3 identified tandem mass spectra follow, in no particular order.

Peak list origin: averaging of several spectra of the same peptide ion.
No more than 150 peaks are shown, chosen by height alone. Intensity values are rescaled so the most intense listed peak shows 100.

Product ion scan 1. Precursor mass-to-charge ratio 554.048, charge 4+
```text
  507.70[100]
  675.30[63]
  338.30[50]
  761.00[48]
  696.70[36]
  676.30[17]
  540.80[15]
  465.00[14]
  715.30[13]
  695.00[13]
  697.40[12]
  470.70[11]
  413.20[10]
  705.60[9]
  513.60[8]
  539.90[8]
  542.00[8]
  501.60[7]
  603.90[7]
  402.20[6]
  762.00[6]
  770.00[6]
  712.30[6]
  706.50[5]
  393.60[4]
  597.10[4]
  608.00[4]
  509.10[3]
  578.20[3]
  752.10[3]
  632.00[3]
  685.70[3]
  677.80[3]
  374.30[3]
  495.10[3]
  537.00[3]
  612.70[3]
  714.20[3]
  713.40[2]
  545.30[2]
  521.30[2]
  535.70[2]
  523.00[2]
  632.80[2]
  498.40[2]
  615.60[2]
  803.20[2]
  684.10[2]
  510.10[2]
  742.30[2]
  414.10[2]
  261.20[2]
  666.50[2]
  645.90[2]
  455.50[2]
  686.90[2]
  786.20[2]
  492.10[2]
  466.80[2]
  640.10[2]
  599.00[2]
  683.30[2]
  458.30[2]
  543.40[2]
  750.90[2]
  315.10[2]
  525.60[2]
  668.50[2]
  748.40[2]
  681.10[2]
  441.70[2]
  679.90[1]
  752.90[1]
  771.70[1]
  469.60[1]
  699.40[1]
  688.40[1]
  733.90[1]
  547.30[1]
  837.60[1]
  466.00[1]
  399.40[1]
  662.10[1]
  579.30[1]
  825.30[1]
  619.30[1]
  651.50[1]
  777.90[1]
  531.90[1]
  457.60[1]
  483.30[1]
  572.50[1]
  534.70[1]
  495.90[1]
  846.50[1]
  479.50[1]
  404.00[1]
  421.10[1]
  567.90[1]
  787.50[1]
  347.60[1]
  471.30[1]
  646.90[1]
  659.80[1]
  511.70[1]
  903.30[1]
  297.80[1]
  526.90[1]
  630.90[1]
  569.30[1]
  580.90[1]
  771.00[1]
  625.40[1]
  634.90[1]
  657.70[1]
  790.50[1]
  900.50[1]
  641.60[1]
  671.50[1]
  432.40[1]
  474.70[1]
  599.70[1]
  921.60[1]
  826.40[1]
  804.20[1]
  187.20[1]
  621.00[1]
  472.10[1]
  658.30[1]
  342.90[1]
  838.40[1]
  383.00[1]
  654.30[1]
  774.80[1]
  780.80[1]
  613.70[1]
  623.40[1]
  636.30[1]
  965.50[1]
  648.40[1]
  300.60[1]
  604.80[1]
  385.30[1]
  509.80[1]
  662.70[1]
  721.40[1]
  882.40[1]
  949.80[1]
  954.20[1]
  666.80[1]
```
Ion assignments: 374.30 is y3, 521.30 is y4, 578.20 is y5, 675.30 is y6, 338.30 is y6^2+, 666.50 is y12^2+, 695.00 is y13^2+, 498.40 is b4, 712.30 is b6, 413.20 is b7^2+, 705.60 is b13^2+, 770.00 is b14^2+, 539.90 is b10-H2O^2+, 761.00 is b14-H2O^2+, 579.30 is y5 iso1, 676.30 is y6 iso1, 713.40 is b6 iso1
Peptide candidates: {"NHFVTILGTIQGEQPGFINK": "99%"}
Mods: none
Formula: C101H157N27O29
Calculated mass: 2212.1641 Da
Source protein: Outer membrane protein Slp (slp, P37194)
Order not fixed by the main ion series: N1-V4, T5-I6, T9-E13, I18-K20

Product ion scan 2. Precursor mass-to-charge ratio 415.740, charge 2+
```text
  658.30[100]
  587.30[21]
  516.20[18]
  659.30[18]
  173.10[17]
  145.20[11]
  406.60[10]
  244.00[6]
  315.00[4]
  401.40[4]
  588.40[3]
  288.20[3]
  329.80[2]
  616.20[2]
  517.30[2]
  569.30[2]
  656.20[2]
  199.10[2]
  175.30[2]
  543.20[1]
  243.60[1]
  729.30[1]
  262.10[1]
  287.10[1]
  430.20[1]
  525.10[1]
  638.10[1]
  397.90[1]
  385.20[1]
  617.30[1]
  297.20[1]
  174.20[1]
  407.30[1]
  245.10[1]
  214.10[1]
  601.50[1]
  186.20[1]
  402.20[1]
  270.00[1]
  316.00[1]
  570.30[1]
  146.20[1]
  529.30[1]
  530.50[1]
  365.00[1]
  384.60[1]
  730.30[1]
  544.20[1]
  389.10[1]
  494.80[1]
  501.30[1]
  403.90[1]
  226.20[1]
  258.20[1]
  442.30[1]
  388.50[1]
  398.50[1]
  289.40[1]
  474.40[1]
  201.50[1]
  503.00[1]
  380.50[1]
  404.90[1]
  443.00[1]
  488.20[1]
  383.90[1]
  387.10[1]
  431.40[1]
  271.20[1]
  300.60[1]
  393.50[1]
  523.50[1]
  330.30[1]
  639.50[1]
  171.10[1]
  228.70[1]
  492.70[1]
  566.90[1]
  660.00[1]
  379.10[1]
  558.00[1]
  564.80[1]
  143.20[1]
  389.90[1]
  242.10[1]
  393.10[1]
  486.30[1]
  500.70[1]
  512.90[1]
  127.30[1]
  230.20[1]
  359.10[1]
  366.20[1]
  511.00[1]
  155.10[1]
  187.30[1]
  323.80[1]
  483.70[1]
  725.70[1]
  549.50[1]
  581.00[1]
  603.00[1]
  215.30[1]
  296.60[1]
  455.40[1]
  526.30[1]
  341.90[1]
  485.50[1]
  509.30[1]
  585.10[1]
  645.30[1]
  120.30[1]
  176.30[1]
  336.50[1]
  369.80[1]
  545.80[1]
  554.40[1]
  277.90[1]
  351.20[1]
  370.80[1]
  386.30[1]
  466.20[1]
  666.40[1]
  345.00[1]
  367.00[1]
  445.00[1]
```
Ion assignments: 288.20 is y2, 401.40 is y3, 516.20 is y4, 587.30 is y5, 658.30 is y6, 329.80 is y6^2+, 173.10 is b2, 244.00 is b3, 315.00 is b4, 569.30 is y5-H2O, 145.20 is a2, 406.60 is precursor-H2O^2+, 402.20 is y3 iso1, 517.30 is y4 iso1, 570.30 is y5-H2O iso1, 588.40 is y5 iso1, 659.30 is y6 iso1
Peptide candidates: {"TAAADILR": "99%"}
Mods: none
Formula: C35H63N11O12
Calculated mass: 829.4658 Da
Source protein: PhoH-like protein (ybeZ, P0A9K3)
Order not fixed by the main ion series: T1-A2, L7-R8

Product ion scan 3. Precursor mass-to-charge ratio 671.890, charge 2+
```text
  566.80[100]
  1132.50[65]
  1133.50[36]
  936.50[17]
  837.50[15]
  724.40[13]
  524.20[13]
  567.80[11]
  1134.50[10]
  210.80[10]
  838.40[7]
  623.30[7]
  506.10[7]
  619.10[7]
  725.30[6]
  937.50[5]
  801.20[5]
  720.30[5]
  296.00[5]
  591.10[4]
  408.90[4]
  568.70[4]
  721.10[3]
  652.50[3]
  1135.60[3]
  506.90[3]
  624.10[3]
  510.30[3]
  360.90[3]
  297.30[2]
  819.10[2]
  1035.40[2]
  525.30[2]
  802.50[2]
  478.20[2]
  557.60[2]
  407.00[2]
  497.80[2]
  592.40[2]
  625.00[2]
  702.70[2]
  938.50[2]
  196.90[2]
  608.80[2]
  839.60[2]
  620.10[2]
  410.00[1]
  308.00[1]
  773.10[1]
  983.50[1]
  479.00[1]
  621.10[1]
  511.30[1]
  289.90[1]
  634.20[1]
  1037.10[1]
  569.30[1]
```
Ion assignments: 524.20 is y4, 623.30 is y5, 724.40 is y6, 837.50 is y7, 936.50 is y8, 1132.50 is y10, 566.80 is y10^2+, 210.80 is b2, 720.30 is b7, 478.20 is a5, 525.30 is y4 iso1, 725.30 is y6 iso1, 838.40 is y7 iso1, 937.50 is y8 iso1, 1133.50 is y10 iso1
Peptide candidates: {"PIPVVITVYADR": "99%"}
Mods: none
Formula: C63H103N15O17
Calculated mass: 1341.7656 Da
Source protein: Large ribosomal subunit protein uL11 (rplK, P0A7J7)
Order not fixed by the main ion series: P1-I2, P3-V4, Y9-R12

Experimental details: Taxonomy: Escherichia coli. Dissociation method: CID. Fragment m/z values are accurate only to about 0.5.